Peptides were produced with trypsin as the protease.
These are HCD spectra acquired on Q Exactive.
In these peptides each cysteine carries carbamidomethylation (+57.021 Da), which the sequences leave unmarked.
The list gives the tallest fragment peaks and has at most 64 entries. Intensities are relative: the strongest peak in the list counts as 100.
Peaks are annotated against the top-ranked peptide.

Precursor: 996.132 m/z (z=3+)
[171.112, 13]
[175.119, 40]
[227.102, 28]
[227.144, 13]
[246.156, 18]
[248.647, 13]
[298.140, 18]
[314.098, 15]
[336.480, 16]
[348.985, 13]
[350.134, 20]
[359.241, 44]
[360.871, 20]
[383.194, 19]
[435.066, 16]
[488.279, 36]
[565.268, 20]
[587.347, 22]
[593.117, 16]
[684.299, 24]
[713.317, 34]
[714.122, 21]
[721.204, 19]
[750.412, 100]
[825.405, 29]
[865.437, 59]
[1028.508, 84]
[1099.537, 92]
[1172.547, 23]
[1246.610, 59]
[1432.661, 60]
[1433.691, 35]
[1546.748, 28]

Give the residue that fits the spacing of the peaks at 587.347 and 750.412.
Taking the difference yields 163.065, in agreement with tyrosine (Y), residue mass 163.063.

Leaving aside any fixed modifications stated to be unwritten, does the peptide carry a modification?
No, none to report.

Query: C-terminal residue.
R, that is, arginine.

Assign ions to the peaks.
internal IG (171.112), y1 (175.119), internal PE (227.102), y2 (246.156), internal PEA (298.140), internal AYD (350.134), y3 (359.241), b4 (383.194), y4 (488.279), b6-H2O (565.268), y5 (587.347), y6 (750.412), b8 (825.405), y7 (865.437), y8 (1028.508), y9 (1099.537), y10 (1246.610), y12 (1432.661)

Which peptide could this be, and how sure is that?
VGPEAEEIGLDDSELGEFAYDYVEIAR
Certainty: high, 99%

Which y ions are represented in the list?
y1, y2, y3, y4, y5, y6, y7, y8, y9, y10 and y12.

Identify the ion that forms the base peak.
m/z 750.412 represents y6, namely the last 6 residues (YVEIAR), charge 1+.

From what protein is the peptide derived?
Ammonium transporter (MMYC01_209827, A0A175VSN1), residues 424 to 450.